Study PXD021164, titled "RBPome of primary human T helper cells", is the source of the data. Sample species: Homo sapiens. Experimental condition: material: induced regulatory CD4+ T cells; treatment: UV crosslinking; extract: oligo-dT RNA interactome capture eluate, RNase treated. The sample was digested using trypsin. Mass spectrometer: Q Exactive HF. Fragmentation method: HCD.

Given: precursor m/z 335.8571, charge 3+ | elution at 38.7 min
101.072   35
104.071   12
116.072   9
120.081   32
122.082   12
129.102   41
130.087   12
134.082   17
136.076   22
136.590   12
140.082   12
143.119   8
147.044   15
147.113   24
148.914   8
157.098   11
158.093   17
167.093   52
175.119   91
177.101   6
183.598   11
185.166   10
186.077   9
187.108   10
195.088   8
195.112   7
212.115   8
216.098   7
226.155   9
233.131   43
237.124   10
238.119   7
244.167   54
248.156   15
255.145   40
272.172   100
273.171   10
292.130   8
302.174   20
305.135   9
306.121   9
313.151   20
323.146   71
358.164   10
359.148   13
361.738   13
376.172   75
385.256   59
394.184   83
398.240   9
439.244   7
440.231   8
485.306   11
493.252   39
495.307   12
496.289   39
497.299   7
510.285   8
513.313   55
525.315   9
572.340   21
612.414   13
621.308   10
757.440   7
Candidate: (cam)-HQAVQLPR
P(correct): 65%
Other contenders: H(cam)QAVQLPR (prob. 25%)
Same sequence; the site is what is uncertain.
Source protein: Polypyrimidine tract-binding protein 3 (PTBP3, O95758)
Protein positions: 432-439
Measured neutral mass: 1004.549 Da
Labelled peaks, taking the likeliest candidate:
101.072 imm(Q)
136.590 y2(2+)
158.093 y1-NH3
167.093 a1
175.119 y1
195.088 b1
255.145 y2-NH3
272.172 y2
305.135 b2-H2O
306.121 b2-NH3
323.146 b2
376.172 b3-H2O
385.256 y3
394.184 b3
493.252 b4
495.307 y4-H2O
496.289 y4-NH3
513.313 y4
621.308 b5